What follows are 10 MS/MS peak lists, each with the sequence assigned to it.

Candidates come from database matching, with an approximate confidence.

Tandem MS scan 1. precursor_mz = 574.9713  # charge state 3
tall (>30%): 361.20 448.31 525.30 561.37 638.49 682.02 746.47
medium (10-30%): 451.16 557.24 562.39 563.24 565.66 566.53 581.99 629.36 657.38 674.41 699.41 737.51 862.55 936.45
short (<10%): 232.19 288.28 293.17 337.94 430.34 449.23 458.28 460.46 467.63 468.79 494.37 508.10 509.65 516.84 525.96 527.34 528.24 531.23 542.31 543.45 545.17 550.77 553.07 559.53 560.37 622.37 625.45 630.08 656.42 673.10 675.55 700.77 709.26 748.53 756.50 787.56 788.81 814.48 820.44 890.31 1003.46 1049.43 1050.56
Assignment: TNNKSDYLILLSEGR (99%)
Monoisotopic mass: 1721.8948 Da
Explained intensity: 68%
Measured neutral mass: 1721.892 Da
Residues whose order the peaks leave open: T1-K4, S5-Y7, G14-R15
Peak labels: 232.19 y2 | 361.20 y3 | 448.31 y4 | 449.23 y4 M+1 | 451.16 y8++ | 458.28 b4 | 468.79 b8++ | 525.30 b9++ | 527.34 b5-H2O | 561.37 y5 | 562.39 y5 M+1 | 581.99 b10++ | 629.36 b11-H2O++ | 638.49 b11++ | 656.42 y6-H2O | 657.38 y6-NH3 | 674.41 y6 | 675.55 y6 M+1 | 682.02 b12++ | 737.51 b13-H2O++ | 746.47 b13++ | 787.56 y7 | 936.45 b8 | 1049.43 b9 | 1050.56 b9 M+1

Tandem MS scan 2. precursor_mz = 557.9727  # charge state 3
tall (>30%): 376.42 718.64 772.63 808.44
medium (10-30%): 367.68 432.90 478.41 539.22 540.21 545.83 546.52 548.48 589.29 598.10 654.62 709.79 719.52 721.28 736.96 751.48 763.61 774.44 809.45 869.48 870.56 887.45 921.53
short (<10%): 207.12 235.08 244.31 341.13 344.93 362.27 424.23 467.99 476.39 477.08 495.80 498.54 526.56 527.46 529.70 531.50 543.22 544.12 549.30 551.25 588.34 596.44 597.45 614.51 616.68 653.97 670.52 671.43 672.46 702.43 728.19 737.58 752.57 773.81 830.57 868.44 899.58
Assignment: KAEATIHISGADLFAK (99%)
Monoisotopic mass: 1670.8992 Da
Explained intensity: 44%
Measured neutral mass: 1670.896 Da
Residues whose order the peaks leave open: A4-I6, G10-A11, F14-K16
Peak labels: 376.42 b7++ | 432.90 b8++ | 476.39 b9++ | 478.41 y4 | 495.80 b10-H2O++ | 540.21 b11++ | 596.44 b6-H2O | 598.10 b12++ | 614.51 b6 | 654.62 b13++ | 672.46 y13++ | 721.28 y7 | 728.19 b14++ or y14-H2O++ | 736.96 y14++ | 751.48 b7 | 752.57 b7 M+1 | 763.61 b15++ or y15-H2O++ | 772.63 y15++ | 808.44 y8 | 809.45 y8 M+1 | 921.53 y9

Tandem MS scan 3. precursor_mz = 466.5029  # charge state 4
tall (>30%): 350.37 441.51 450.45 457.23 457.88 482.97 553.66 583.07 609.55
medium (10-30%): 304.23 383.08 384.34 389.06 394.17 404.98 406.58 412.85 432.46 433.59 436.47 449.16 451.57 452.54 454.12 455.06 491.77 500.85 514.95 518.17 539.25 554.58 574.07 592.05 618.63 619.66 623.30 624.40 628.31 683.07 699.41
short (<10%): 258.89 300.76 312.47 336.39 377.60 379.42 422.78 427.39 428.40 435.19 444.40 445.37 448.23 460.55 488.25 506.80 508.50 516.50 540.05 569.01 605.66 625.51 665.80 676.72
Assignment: NRIPFASLTPLHPDER (99%)
Monoisotopic mass: 1861.9799 Da
Explained intensity: 30%
Measured neutral mass: 1861.982 Da
Residues whose order the peaks leave open: N1-I3, P4-F5, P10-D14, E15-R16
Peak labels: 304.23 y2 | 350.37 b6++ | 384.34 b3 | 450.45 b8++ | 482.97 y8++ | 500.85 b9++ | 539.25 y9++ | 583.07 y10++ | 618.63 y11++ | 628.31 b5 | 699.41 b6

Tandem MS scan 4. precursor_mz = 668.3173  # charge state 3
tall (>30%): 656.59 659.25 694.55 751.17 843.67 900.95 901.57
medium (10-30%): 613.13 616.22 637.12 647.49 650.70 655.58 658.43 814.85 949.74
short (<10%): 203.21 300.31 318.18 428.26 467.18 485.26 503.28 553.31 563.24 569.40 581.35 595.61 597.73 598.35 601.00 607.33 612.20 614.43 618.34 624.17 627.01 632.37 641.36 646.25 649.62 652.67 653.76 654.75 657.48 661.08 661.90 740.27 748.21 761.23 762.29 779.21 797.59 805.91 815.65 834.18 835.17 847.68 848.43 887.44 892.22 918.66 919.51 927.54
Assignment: DSDGQLYSLYVDTQKDR (99%)
Monoisotopic mass: 2001.9280 Da
Explained intensity: 53%
Measured neutral mass: 2001.930 Da
Residues whose order the peaks leave open: D1-S2, L9-D12, T13-R17
Peak labels: 203.21 b2 | 318.18 b3 | 485.26 b5-H2O | 503.28 b5 | 569.40 y9++ | 598.35 b6-H2O | 613.13 y10++ | 616.22 b6 | 647.49 y5 | 694.55 y11++ | 751.17 y12++ | 814.85 y13++ | 843.67 y14++ | 892.22 y15-H2O++ | 900.95 y15++

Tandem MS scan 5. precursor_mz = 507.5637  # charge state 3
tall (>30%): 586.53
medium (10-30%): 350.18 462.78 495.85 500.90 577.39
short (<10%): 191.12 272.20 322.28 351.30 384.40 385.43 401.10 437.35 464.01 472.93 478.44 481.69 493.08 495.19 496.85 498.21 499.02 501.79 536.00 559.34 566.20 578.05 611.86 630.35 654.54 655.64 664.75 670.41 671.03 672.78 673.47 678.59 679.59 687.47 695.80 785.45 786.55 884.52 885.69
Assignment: YWTDSTHAGTPER (99%)
Monoisotopic mass: 1519.6692 Da
Explained intensity: 61%
Measured neutral mass: 1519.669 Da
Residues whose order the peaks leave open: S5-H7, G9-R13
Peak labels: 322.28 a2 | 350.18 b2 | 351.30 b2 M+1 | 385.43 y11-H2O+++ | 472.93 b8-H2O++ | 478.44 y9++ | 536.00 y10++ | 559.34 y5 | 577.39 y11-H2O++ | 586.53 y11++ | 630.35 y6 | 670.41 y12-H2O++ | 679.59 y12++

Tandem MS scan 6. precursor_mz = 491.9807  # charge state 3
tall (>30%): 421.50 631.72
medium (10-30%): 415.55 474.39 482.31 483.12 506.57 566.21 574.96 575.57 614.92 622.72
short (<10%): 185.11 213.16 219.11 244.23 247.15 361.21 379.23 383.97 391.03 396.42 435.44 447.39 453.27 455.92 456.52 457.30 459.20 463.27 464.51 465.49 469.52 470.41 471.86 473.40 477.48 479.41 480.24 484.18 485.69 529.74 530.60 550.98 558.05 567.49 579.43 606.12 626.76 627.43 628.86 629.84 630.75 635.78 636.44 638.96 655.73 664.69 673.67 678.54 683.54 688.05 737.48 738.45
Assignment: VIIHTARPGIVIGK (99%)
Monoisotopic mass: 1472.9191 Da
Explained intensity: 42%
Measured neutral mass: 1472.920 Da
Residues whose order the peaks leave open: A6-R7, P8-K14
Peak labels: 213.16 b2 | 421.50 y12+++ | 455.92 y9++ | 459.20 y13+++ | 463.27 b4 | 506.57 y10++ | 574.96 y11++ | 631.72 y12++ | 683.54 y7 | 688.05 y13++

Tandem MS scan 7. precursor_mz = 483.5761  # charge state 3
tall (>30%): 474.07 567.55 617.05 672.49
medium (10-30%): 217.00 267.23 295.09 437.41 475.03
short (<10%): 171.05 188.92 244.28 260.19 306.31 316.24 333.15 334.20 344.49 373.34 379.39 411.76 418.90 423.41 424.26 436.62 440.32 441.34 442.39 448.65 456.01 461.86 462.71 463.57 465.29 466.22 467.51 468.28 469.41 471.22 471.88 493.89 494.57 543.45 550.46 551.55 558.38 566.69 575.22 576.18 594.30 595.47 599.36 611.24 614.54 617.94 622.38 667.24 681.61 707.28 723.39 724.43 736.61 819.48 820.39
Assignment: SEVFIWHPFMR (99%)
Monoisotopic mass: 1447.7071 Da
Explained intensity: 52%
Measured neutral mass: 1447.706 Da
Residues whose order the peaks leave open: S1-E2, P8-R11
Peak labels: 217.00 b2 | 316.24 b3 | 344.49 y5++ | 437.41 y6++ | 493.89 y7++ | 550.46 y4 | 567.55 y8++ | 576.18 b5 | 617.05 y9++ | 672.49 y10-H2O++

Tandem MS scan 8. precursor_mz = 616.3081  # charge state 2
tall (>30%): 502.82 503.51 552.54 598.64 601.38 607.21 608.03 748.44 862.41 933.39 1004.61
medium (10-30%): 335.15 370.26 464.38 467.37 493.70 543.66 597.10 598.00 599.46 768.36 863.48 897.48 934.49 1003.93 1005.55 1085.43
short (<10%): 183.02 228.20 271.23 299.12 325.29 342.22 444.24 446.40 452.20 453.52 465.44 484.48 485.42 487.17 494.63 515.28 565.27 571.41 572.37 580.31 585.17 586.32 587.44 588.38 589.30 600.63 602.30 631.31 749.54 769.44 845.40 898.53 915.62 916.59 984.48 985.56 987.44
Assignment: GAVAANFHESTK (99%)
Monoisotopic mass: 1230.5993 Da
Explained intensity: 67%
Measured neutral mass: 1230.602 Da
Residues whose order the peaks leave open: G1-A2
Peak labels: 228.20 b3 | 271.23 a4 | 299.12 b4 | 335.15 y3 | 342.22 a5 | 370.26 b5 | 446.40 y4-H2O | 464.38 y4 | 465.44 y4 M+1 | 467.37 b6-NH3 or y8++ | 484.48 b6 | 502.82 y9++ | 552.54 y10++ | 601.38 y5 | 602.30 y5 M+1 | 607.21 precursor-H2O++ | 631.31 b7 | 748.44 y6 | 749.54 y6 M+1 | 768.36 b8 | 769.44 b8 M+1 | 845.40 y7-NH3 | 862.41 y7 | 863.48 y7 M+1 | 897.48 b9 | 898.53 b9 M+1 | 915.62 y8-H2O | 933.39 y8 | 934.49 y8 M+1 | 984.48 b10 | 985.56 b10 M+1 | 987.44 y9-NH3 | 1004.61 y9 | 1005.55 y9 M+1 | 1085.43 b11

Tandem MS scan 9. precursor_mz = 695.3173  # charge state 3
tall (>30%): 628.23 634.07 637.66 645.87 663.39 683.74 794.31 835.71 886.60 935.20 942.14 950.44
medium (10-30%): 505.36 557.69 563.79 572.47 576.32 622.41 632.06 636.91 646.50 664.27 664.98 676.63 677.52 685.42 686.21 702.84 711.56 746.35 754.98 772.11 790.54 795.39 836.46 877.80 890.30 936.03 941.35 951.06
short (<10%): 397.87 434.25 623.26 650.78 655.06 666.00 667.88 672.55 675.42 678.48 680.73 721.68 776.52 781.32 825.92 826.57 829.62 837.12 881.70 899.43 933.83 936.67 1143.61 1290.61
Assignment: AIQNDTDRDNFMSAAESAK (99%)
Monoisotopic mass: 2082.9276 Da
Explained intensity: 50%
Measured neutral mass: 2082.930 Da
Residues whose order the peaks leave open: A1-I2, D7-N10, A18-K19
Peak labels: 397.87 y8++ | 434.25 y4 | 505.36 y5 | 572.47 b10++ | 576.32 y6 | 634.07 y17+++ | 636.91 b11-H2O++ | 645.87 b11++ | 663.39 y7 | 664.27 y7 M+1 | 711.56 b12++ | 721.68 y13++ | 754.98 b13++ | 772.11 y14++ | 776.52 y8-H2O | 781.32 b14-H2O++ | 790.54 b14++ | 794.31 y8 | 795.39 y8 M+1 | 825.92 b15++ | 829.62 y15++ | 886.60 y16++ | 890.30 b16++ | 933.83 b17++ | 941.35 y9 | 950.44 y17++ | 1143.61 b10 | 1290.61 b11

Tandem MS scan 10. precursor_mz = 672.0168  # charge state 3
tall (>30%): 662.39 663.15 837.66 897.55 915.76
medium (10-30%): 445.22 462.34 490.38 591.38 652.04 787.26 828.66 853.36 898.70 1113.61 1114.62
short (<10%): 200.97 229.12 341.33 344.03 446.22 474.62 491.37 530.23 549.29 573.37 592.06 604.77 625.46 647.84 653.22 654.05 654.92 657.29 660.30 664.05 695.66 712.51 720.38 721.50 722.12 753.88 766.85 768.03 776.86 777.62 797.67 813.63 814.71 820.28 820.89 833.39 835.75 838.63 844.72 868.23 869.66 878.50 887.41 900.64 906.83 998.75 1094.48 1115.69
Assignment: ALGVTMFLPEKDSYSISR (99%)
Monoisotopic mass: 2013.0241 Da
Explained intensity: 43%
Measured neutral mass: 2013.029 Da
Residues whose order the peaks leave open: A1-L2, G3-V4, P9-E10, K11-D12, S15-R18
Peak labels: 341.33 b4 | 445.22 y4-NH3 | 446.22 y4-NH3 M+1 | 462.34 y4 | 530.23 b10++ | 573.37 b6 | 591.38 y10++ | 625.46 y5 | 647.84 y11++ | 652.04 b12++ | 720.38 b7 | 721.50 y12++ | 768.03 b14-H2O++ | 776.86 b14++ | 787.26 y13++ | 828.66 y14-H2O++ | 833.39 b8 | 837.66 y14++ | 915.76 y16++

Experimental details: Species in the dataset: Bathymodiolus thermophilus and Bathymodiolus azoricus. Digestion enzyme: trypsin. MS2 resolution: low (0.5 m/z tolerance).